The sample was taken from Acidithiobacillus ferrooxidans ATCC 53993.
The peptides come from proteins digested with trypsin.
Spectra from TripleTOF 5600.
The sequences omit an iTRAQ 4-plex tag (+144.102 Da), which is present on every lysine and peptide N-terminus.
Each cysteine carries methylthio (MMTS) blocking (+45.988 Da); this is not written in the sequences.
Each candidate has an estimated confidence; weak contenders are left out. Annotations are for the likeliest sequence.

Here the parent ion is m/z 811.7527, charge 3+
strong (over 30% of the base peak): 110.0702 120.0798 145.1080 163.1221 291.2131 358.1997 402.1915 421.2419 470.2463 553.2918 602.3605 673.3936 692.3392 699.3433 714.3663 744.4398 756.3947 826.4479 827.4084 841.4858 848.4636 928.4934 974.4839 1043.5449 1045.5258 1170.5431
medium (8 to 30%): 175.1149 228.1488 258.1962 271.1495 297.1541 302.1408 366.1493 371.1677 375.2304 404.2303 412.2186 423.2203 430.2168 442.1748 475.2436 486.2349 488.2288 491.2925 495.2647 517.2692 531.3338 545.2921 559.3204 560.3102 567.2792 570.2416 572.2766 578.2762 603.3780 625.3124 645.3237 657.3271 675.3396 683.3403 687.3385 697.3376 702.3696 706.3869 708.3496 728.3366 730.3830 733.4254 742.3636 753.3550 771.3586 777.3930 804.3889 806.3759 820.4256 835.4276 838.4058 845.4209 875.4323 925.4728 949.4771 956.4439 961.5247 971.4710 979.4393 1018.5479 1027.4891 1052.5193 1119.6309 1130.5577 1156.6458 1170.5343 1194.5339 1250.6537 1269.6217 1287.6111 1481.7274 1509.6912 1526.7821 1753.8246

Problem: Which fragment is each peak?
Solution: 291.2131 y_1; 491.2925 y_3; 733.4254 y_5; 848.4636 y_6; 961.5247 y_7; 1018.5479 y_8; 730.3830 y_12++; 470.2463 b_4; 699.3433 b_6; 827.4084 b_8; 974.4839 b_9; 1045.5258 b_10; 553.2918 b_5-H2O; 1027.4891 b_10-H2O; 1269.6217 b_12-H2O; 120.0798 Imm-F; 145.1080 intact tag

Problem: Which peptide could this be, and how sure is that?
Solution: GPGNTQGAFALEQGIDELAEK
Assignment confidence: confident, 99%

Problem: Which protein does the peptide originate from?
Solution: Xanthine dehydrogenase family protein molybdopterin-binding subunit (DN052_03615, A0A2W1KS46), residues 393 to 413.

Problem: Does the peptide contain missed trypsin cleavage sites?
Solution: None present.